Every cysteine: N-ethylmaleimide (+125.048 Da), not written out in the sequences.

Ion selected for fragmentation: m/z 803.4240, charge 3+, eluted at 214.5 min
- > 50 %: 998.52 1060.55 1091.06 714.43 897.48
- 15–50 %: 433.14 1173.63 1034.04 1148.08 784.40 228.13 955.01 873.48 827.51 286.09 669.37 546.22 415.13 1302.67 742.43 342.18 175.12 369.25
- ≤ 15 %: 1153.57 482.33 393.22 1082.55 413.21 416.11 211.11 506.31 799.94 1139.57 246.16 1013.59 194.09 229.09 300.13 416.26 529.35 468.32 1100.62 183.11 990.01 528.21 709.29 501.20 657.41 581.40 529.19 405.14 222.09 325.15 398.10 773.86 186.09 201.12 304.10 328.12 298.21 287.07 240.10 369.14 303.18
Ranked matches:
* INNASYFDRLNSWLGQILQR: 99%
Mods: none; Matched intensity: 52%; Backbone bonds with an ion: 17 of 19; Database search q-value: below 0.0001; From protein: Pyridoxal-dependent decarboxylase domain-containing protein 1 (Dmel\CG1486, Q9VRG8); Stretches of unproven order: R9-N11
Fragment matches:
* 998.52 = y16 2+
* 1091.06 = y18 2+
* 714.43 = y6
* 1034.04 = y17 2+
* 1148.08 = y19 2+
* 228.13 = b2
* 955.01 = y15 2+
* 873.48 = y14 2+
* 827.51 = y7
* 742.43 = y12 2+
* 342.18 = b3
* 175.12 = y1
* 1082.55 = y18-NH3 2+
* 413.21 = b4
* 211.11 = b2-NH3
* 799.94 = y13 2+
* 1139.57 = y19-NH3 2+
* 1013.59 = y8
* 229.09 = internal-NN
* 300.13 = internal-NNA
* 416.26 = y3
* 529.35 = y4
* 1100.62 = y9
* 990.01 = y16-NH3 2+
* 657.41 = y5
* 325.15 = b3-NH3
* 186.09 = internal-NA
* 303.18 = y2

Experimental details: Sample source (organism): Drosophila melanogaster. Recorded for this sample: strain: S2R+; material: cells; genotype: control knockdown (lacZ dsRNA). Enzyme used for proteolysis: trypsin. Precursors were fragmented using HCD; instrument: Q Exactive Plus.